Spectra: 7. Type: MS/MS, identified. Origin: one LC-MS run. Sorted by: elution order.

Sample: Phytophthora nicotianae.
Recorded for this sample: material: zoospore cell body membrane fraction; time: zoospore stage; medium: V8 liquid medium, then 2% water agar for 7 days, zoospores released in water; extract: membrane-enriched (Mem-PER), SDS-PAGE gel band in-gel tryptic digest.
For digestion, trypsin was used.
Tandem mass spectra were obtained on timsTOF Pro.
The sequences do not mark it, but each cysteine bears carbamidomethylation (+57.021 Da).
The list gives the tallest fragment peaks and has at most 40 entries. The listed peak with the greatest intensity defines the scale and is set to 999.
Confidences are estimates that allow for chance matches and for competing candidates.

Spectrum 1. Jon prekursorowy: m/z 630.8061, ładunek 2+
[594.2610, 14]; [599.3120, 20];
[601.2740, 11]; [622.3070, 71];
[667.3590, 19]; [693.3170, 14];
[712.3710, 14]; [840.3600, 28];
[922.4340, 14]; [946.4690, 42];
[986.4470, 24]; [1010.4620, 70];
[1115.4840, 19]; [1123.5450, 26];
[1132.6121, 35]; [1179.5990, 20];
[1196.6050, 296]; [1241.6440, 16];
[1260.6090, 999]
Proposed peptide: HLGIM[Oxidation]VGM[Oxidation]DQK, 0.90
Mods: oxidation on M5 and oxidation on M8
Annotated peaks:
y5+ 594.26
y6+ 693.32
y7+ 840.36
y9+ 1010.46
y10+ 1123.55
b6+ 667.36
b9+ 986.45
y9-CH4SO+ 946.47
prec+ 1260.61

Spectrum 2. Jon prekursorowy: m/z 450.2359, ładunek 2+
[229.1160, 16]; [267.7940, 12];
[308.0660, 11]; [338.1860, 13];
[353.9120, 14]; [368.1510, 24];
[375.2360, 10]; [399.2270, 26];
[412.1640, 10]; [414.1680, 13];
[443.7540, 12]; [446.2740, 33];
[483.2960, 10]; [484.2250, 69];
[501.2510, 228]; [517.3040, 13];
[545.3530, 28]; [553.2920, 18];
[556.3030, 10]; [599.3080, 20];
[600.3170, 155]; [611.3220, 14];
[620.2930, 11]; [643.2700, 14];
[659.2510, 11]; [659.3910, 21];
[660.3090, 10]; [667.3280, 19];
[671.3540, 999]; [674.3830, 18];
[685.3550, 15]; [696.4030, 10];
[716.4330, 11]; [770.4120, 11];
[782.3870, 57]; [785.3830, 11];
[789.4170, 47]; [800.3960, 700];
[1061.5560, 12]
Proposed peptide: VEAVYYR, 0.99
Mods: none
Annotated peaks:
y2+ 338.19
y3+ 501.25
y4+ 600.32
y5+ 671.35
y6+ 800.40
b2+ 229.12
b4+ 399.23
y3-NH3+ 484.23
y6-H2O+ 782.39

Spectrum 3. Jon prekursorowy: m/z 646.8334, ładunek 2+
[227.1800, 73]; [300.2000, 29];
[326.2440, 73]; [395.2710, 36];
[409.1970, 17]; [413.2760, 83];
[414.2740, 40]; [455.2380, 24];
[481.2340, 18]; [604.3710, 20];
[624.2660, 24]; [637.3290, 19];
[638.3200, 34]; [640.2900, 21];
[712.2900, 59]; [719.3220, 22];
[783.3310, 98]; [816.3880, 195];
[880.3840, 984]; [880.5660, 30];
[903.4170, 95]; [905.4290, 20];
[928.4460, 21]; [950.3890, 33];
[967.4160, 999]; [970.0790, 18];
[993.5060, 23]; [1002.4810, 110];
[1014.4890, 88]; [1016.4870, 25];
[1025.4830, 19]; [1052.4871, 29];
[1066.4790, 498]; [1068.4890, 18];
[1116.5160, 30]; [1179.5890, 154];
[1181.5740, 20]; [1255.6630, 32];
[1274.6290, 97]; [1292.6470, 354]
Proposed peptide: ILVSPASDTSM[Oxidation]R, 0.99
Mods: oxidation on M11
Annotated peaks:
y6+ 712.29
y7+ 783.33
y8+ 880.38
y9+ 967.42
y10+ 1066.48
b3+ 326.24
b4+ 413.28
y8-CH4SO+ 816.39
y9-CH4SO+ 903.42
y9-NH3+ 950.39
y10-CH4SO+ 1002.48
prec-NH3++ 638.32
prec+ 1292.65

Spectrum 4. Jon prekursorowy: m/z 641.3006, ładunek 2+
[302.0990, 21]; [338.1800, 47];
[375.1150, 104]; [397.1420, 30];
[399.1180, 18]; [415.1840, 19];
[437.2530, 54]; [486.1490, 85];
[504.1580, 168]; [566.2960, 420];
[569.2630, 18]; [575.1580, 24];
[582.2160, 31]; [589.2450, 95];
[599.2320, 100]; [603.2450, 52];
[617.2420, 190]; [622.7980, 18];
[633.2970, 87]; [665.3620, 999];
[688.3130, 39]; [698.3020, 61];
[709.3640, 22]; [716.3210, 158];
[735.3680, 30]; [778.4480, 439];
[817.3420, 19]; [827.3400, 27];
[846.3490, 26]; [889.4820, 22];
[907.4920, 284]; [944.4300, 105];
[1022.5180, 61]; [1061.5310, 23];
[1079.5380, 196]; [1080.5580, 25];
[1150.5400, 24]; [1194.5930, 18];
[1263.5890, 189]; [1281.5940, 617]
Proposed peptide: SDGDEIVEVYR, 0.99
Mods: none
Annotated peaks:
y2+ 338.18
y3+ 437.25
y4+ 566.30
y5+ 665.36
y6+ 778.45
y7+ 907.49
y8+ 1022.52
y9+ 1079.54
b4+ 375.12
b5+ 504.16
b6+ 617.24
b9+ 944.43
y7-H2O+ 889.48
y9-H2O+ 1061.53
b5-H2O+ 486.15
b6-H2O+ 599.23
b7-H2O+ 698.30
b8-H2O+ 827.34
a6+ 589.25
prec+ 1281.59
int(GDE) 302.10
int(GDEI) 415.18

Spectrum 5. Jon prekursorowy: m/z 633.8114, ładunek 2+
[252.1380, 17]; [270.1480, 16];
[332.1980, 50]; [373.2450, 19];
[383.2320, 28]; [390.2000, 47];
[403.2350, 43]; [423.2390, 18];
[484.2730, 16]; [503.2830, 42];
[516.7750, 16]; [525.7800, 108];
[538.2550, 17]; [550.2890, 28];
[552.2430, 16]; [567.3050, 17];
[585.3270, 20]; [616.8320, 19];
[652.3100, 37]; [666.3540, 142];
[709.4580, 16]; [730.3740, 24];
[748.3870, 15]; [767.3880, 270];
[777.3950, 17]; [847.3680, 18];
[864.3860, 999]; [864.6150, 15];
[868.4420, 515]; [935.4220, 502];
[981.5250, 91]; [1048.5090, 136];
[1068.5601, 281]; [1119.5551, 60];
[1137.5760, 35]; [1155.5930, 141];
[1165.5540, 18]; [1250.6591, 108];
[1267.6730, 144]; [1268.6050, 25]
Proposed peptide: FAIAPDNDFTR, 0.99
Mods: none
Annotated peaks:
y3+ 423.24
y4+ 538.26
y5+ 652.31
y7+ 864.39
y8+ 935.42
y9+ 1048.51
y10+ 1119.56
b3+ 332.20
b4+ 403.24
y7-NH3+ 847.37

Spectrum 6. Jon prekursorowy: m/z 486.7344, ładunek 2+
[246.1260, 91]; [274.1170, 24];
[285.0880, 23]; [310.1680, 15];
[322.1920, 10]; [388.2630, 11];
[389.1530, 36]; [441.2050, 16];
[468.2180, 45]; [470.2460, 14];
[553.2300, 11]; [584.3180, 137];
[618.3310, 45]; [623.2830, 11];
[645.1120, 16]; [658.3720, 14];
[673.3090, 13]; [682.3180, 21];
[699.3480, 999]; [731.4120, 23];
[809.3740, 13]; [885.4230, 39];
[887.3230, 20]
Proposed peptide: SWDVYFR, 0.98
Mods: none
Annotated peaks:
y2+ 322.19
y4+ 584.32
y5+ 699.35
y6+ 885.42
b2+ 274.12
b3+ 389.15
y3-NH3+ 468.22
y5-NH3+ 682.32
a2+ 246.13

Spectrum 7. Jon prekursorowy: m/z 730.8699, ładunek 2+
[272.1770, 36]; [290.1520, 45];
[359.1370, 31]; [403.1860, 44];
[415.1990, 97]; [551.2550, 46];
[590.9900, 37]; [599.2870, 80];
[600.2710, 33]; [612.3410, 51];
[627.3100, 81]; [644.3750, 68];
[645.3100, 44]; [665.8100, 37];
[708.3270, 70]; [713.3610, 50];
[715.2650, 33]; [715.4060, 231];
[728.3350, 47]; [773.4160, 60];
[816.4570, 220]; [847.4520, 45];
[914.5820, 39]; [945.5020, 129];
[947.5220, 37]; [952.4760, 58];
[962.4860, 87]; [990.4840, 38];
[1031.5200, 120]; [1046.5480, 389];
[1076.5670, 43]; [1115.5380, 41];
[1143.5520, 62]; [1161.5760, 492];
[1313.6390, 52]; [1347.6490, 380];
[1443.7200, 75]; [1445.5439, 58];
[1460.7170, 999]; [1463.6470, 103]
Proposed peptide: IWDTETAQLLDR, 0.99
Mods: none
Annotated peaks:
y5+ 644.38
y6+ 715.41
y7+ 816.46
y8+ 945.50
y9+ 1046.55
y10+ 1161.58
y11+ 1347.65
b3+ 415.20
y10-H2O+ 1143.55
y11-NH3++ 665.81
b6-H2O+ 728.34
a2+ 272.18
int(TETA) 403.19